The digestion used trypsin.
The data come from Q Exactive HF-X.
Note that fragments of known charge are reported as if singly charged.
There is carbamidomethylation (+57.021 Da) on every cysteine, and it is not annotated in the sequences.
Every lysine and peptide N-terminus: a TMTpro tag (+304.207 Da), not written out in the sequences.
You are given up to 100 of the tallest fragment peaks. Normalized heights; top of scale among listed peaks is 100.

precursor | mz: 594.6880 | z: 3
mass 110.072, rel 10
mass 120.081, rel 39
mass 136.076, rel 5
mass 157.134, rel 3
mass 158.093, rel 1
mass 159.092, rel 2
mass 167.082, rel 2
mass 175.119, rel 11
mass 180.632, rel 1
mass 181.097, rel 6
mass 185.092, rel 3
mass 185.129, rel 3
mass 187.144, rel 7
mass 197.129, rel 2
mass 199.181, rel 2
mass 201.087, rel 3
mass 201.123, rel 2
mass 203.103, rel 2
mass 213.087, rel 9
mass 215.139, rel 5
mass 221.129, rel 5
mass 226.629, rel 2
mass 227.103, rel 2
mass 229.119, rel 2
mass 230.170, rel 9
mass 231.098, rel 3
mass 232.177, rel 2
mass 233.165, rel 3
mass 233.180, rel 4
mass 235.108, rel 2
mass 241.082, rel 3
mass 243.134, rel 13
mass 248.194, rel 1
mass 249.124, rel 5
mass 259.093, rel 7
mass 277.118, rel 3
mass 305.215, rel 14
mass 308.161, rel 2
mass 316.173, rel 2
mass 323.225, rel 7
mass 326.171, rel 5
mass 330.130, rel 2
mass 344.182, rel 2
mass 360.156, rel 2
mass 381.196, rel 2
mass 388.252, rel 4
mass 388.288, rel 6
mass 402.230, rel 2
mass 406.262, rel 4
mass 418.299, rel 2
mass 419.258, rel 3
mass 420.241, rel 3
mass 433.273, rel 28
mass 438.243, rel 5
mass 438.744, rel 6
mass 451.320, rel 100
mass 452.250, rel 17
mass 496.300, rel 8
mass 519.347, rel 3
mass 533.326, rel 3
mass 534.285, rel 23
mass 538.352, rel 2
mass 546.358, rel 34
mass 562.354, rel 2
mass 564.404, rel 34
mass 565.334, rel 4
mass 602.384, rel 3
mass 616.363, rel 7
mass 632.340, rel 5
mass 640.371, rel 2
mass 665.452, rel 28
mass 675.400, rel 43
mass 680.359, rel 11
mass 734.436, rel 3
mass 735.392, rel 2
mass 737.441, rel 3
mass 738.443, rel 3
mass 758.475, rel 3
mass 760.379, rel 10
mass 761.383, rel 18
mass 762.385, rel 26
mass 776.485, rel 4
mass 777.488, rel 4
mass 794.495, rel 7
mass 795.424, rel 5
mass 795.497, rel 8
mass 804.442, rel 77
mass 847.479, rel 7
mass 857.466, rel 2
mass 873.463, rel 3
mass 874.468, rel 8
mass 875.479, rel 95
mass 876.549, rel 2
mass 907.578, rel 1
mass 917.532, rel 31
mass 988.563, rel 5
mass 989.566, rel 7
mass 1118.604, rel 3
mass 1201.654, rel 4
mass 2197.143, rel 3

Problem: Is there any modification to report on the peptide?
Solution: No, none.

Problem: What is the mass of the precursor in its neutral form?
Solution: 1781.042 Da, which is the difference m/z − 1.00728 multiplied by 3.

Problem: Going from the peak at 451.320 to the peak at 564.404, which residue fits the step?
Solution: It works out to 113.084, which fits leucine or isoleucine (L/I) (residue mass 113.084).

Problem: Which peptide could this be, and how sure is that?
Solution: QLEEALETLK
Conf.: 99%
Close rivals: none

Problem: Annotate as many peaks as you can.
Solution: 451.320 = y1, 875.479 = b5, 804.442 = b4, 675.400 = b3, 546.358 = b2, 564.404 = y2, 433.273 = b1, 665.452 = y3, 305.215 = intact tag, 243.134 = internal LE, 213.087 = internal ET-H2O, 794.495 = y4, 847.479 = a5, 187.144 = internal TL-CO, 259.093 = internal EE, 988.563 = b6, 215.139 = internal TL, 326.171 = internal LET-H2O, 776.485 = y4-H2O, 241.082 = internal EE-H2O, 157.134 = internal AL-CO, 185.129 = internal AL, 201.087 = internal EA, 231.098 = internal ET, 197.129 = internal TL-H2O, 857.466 = b5-H2O, 344.182 = internal LET, 330.130 = internal EEA, 203.103 = internal ET-CO, 907.578 = y5

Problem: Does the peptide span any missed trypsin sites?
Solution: No, none.